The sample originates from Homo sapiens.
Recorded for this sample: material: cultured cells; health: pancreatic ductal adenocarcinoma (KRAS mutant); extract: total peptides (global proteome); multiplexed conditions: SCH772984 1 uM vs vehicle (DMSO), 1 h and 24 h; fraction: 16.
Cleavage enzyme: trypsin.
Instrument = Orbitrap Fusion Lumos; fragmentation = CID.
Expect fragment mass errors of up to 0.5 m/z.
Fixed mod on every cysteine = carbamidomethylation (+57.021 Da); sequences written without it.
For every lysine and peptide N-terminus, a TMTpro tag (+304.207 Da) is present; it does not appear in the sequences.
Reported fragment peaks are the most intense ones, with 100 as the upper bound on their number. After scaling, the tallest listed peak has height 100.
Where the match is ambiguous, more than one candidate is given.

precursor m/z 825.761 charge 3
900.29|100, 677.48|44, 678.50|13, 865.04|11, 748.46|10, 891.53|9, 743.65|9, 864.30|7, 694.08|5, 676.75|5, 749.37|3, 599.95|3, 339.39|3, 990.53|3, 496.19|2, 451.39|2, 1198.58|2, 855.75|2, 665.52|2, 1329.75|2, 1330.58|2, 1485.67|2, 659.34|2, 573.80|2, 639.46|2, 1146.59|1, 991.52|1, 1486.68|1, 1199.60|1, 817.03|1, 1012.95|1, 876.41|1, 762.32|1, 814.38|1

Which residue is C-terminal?
That is lysine (K).

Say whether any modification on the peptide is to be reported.
Negative.

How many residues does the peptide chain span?
18 residues long.

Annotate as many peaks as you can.
y1 +K = 451.39, y3 +PE = 677.48, y3^2+ = 339.39, y4 +A = 748.46, y6 +NQ = 990.53, b9 = 1198.58, b9^2+ = 599.95, b11^2+ +MG = 694.08, b12 +V = 1485.67, b12^2+ = 743.65, b14^2+ +NQ = 864.30, b15^2+ +A = 900.29, y3 iso1 = 678.50, y6 iso1 = 991.52, b9 iso1 = 1199.60, b12 iso1 = 1486.68

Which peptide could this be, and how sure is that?
  GALDTTDGYMGVNQAPEK [99%]

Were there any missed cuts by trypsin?
Count: 0.

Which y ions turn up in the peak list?
y1, y3, y4 and y6.